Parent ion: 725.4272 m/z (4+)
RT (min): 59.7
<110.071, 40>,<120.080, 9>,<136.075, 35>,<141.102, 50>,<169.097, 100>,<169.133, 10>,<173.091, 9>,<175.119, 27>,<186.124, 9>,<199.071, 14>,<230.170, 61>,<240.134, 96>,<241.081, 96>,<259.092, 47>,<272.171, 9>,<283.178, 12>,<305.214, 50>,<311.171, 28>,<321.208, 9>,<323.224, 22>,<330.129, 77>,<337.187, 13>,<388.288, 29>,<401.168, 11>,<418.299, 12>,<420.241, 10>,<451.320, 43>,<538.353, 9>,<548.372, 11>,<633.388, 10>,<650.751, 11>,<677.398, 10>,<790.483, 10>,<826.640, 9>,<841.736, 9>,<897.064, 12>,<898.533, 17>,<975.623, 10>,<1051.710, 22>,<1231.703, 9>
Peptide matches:
- [Acetyl]-SEAAPAAPAAAPPAEK[TMTpro]APAK[TMTpro]K[TMTpro], probability 90%
Modifications: acetylation on the N-terminus, a TMTpro tag on K16, a TMTpro tag on K20 and a TMTpro tag on K21
Formula: C112[13C]21H219N27[15N]6O37
Calculated mass: 2897.6796 Da
Error: +0.0 ppm
Protein match: Histone H1.2 (H1-2, P15864)
Location: 2-22
Stretches of unproven order: S1-E2, P5-A17, P18-K20
Assigned peaks:
y1+ +K[TMTpro]: 451.320
y4+ +PAK[TMTpro]: 1051.710
b2+ +[Acetyl]-SE: 259.092
b3+ +A: 330.129
b4+ +A: 401.168
b2-H2O+: 241.081
AAP internal: 240.134
AAPA internal: 311.171
PAAP internal: 337.187
AEK[TMTpro] internal: 633.388
PPAEK[TMTpro]A internal: 898.533
tag ion: 305.214

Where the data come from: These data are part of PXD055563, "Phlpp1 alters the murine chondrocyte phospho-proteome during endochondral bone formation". Source species: Mus musculus. Cleavage enzyme: trypsin. Measured on Orbitrap Fusion Lumos.